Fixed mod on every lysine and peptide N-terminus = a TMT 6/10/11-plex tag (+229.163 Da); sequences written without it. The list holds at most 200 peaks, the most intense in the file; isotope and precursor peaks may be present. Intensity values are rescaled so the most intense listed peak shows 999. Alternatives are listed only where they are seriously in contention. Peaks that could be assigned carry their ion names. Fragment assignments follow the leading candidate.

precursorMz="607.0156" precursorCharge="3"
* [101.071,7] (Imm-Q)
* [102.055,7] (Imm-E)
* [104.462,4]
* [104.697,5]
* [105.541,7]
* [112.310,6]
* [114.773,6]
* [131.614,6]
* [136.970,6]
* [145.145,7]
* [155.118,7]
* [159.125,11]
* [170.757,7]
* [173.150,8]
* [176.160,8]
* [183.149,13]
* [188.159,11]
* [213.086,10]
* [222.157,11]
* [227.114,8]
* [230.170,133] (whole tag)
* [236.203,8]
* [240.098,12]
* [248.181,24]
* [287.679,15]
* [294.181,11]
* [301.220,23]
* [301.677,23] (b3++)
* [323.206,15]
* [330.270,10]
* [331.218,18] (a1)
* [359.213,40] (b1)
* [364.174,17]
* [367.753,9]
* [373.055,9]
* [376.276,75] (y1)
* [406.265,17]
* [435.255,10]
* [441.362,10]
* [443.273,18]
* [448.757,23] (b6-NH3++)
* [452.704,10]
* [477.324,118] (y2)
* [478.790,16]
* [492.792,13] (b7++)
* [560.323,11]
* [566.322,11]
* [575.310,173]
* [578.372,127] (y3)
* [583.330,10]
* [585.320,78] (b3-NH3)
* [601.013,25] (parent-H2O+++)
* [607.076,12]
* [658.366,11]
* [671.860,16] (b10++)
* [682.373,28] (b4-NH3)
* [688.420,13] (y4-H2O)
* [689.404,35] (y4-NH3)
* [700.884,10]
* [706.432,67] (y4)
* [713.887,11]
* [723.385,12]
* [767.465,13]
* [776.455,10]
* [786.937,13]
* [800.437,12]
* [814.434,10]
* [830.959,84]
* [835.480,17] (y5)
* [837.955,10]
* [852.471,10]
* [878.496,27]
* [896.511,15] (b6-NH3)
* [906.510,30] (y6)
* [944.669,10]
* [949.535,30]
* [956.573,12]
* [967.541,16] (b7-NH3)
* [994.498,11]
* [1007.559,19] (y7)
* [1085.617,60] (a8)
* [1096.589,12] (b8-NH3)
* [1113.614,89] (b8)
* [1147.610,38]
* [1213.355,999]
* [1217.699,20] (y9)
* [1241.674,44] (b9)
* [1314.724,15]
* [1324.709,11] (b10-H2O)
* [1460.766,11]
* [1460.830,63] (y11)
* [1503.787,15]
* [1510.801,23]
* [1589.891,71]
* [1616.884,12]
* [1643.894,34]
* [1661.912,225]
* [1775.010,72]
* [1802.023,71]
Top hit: ESRPLTAEQTTK
ID confidence: 99%
Chemical formula: C72[13C]8H137N19[15N]2O26
Calculated mass: 1818.0253 Da
Precursor mass error: -0.2 ppm
Share of listed intensity explained: 33%
Backbone bonds with an ion: 9 of 11
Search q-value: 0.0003
Precursor neutral mass: 1818.025 Da
Residues the ladder does not order: S2-R3, P4-L5

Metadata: Species of origin: Canis lupus familiaris. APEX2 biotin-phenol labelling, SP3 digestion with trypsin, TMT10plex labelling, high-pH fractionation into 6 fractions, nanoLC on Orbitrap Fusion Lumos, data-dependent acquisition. Sample conditions: strain: MDCK-II. For digestion, trypsin was used. The spectra were recorded on Orbitrap Fusion Lumos.